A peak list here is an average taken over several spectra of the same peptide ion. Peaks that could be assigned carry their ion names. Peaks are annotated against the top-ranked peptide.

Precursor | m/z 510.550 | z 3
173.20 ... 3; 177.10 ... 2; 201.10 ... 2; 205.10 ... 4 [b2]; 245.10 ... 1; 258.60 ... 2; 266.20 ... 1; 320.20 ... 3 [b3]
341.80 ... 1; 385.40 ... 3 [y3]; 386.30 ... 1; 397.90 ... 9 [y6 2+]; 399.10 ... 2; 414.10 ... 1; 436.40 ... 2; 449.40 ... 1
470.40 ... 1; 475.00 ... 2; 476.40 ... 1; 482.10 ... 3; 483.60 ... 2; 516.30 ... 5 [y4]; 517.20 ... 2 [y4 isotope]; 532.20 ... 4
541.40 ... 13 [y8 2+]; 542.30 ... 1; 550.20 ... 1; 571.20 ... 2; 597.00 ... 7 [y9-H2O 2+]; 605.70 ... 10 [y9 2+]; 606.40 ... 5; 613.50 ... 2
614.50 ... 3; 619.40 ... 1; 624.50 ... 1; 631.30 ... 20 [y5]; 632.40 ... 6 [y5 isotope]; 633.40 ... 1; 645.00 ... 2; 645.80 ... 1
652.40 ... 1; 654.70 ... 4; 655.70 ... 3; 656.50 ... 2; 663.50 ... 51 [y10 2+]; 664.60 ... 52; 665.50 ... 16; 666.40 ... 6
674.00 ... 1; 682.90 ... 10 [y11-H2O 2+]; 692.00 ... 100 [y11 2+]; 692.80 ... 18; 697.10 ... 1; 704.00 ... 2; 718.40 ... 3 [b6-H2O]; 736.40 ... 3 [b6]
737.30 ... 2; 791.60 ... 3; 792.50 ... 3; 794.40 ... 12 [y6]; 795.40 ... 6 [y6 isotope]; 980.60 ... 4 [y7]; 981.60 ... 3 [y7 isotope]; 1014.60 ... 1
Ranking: {"FGDETWYDMTHK": "secure"}
PTMs: none
Molecular formula: C69H92N16O22S
Intensity explained: 62%
Cleavages seen: 9 of 11
Species: Schizosaccharomyces pombe
Residues the ladder does not order: T10-K12

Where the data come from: The sample was sourced from Schizosaccharomyces pombe. How were the ions fragmented? By CID. Fragment m/z values are accurate only to about 0.5.